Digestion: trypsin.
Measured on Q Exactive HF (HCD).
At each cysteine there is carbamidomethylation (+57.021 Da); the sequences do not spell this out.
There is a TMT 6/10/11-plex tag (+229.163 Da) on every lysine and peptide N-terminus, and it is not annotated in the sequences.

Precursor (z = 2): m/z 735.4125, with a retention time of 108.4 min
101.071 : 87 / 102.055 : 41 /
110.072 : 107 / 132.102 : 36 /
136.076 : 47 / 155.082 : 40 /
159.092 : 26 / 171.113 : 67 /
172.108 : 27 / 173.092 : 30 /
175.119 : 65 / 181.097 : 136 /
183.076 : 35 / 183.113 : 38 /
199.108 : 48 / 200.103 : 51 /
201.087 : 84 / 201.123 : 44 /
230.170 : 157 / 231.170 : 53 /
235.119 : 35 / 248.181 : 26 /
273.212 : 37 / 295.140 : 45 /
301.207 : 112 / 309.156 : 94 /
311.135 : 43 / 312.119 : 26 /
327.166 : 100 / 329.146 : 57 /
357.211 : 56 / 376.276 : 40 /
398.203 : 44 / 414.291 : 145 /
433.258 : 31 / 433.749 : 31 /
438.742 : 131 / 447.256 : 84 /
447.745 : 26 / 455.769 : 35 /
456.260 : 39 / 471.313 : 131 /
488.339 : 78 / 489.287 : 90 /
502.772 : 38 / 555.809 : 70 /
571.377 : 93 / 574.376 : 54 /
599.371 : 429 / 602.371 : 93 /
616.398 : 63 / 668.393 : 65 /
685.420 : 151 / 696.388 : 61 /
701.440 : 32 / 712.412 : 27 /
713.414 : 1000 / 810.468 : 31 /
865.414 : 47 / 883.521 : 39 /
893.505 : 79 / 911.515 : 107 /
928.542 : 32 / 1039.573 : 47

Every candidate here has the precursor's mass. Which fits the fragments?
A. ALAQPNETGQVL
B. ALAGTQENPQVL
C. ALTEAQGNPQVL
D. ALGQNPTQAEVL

Option D, ALGQNPTQAEVL.

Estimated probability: 99%
Explained peaks: 132.102: y(1) +L, 231.170: y(2) +V, 301.207: b(1) +A, 414.291: b(2) +L, 471.313: b(3) +G, 599.371: b(4) +Q, 713.414: b(5) +N, 810.468: b(6) +P, 911.515: b(7) +T, 1039.573: b(8) +Q, 696.388: b(5)-NH3, 893.505: b(7)-H2O, 273.212: a(1), 571.377: a(4), 685.420: a(5), 883.521: a(7), 171.113: internal LG, 172.108: internal QA-CO, 173.092: internal AE-CO, 181.097: internal PT-H2O, 183.076: internal AE-H2O, 199.108: internal PT, 200.103: internal QA, 201.087: internal AE, 309.156: internal PTQ-H2O, 311.135: internal QAE-H2O, 327.166: internal PTQ, 329.146: internal QAE, 398.203: internal PTQA, 101.071: Q immonium, 102.055: E immonium, 230.170: tag ion